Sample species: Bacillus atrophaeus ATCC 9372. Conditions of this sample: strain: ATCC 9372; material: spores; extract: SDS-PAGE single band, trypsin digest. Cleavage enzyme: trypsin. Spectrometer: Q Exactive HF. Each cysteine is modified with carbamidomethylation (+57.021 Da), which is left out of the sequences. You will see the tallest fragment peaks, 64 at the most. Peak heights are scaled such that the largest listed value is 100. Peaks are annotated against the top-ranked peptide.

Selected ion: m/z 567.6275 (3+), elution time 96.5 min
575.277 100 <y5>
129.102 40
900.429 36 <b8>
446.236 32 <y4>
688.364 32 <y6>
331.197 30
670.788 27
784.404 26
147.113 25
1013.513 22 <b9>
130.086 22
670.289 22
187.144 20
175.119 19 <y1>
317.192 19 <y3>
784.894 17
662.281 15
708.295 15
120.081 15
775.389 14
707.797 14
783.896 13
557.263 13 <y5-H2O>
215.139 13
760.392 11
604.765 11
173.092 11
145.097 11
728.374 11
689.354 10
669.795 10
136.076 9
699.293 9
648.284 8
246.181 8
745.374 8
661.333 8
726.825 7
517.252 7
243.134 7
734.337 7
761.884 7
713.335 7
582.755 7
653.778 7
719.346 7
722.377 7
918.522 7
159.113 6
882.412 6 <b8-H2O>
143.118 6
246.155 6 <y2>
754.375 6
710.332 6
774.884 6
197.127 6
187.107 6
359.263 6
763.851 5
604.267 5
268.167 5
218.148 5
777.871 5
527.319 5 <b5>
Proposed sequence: GDIKIEEDLIEEAAR, probability 99%
Error: -1.3 ppm
Matched intensity: 33%
Cleavages seen: 8 of 14
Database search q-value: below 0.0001
From protein: Phenylalanine--tRNA ligase beta subunit (pheT, A0ABM5LZQ7)
Residues: 461-475
Species: Bacillus atrophaeus
Measured neutral mass: 1699.861 Da
Order not shown by the fragments: G1-I5, E6-D8